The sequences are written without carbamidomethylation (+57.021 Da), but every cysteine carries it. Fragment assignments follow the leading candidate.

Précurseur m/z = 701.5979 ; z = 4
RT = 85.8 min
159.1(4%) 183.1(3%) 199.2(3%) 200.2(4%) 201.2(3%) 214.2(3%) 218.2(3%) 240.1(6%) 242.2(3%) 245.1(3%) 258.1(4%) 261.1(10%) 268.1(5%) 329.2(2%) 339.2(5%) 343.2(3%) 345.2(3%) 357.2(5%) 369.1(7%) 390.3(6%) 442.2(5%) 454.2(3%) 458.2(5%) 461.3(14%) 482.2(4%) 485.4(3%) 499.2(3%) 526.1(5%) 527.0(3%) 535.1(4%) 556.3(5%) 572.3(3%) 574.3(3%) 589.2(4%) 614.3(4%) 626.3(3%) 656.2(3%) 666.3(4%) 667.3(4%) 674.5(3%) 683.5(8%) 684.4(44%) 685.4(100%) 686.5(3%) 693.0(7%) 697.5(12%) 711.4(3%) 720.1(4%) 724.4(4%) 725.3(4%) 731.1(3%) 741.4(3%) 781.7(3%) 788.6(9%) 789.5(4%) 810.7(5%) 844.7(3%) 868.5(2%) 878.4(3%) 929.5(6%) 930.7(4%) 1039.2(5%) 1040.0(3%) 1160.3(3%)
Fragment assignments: y2 at 218.2, y6 at 724.4, y12^2 at 720.1, y13^2 at 788.6, y17^2 at 1039.2, b3 at 357.2, b4 at 485.4, b5 at 614.3, b8 at 929.5, b11^2 at 683.5, b14^2 at 868.5, b2-H2O at 268.1, b3-H2O at 339.2, a2 at 258.1, a3 at 329.2, precursor-H2O^4 at 697.5, immonium W at 159.1, b8+i at 930.7
Possible identities:
1. [+27.9949]-EKAQELSDWIHQLESEKFDLMAK: 45%
2. EK[+27.9949]AQELSDWIHQLESEKFDLMAK: 10%
Observed mass: 2802.362 Da

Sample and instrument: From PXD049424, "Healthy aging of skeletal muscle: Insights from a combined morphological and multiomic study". This sample is of Homo sapiens origin. Recorded for this sample: material: skeletal muscle biopsy; clinical group: healthy (no neuromuscular disorder); extract: whole tissue protein lysate, tryptic digest. Enzyme: trypsin. Mass spectrometer: Orbitrap Fusion Lumos. Fragmentation method: HCD. Fragments were measured at unit resolution, so match them within 0.5 m/z.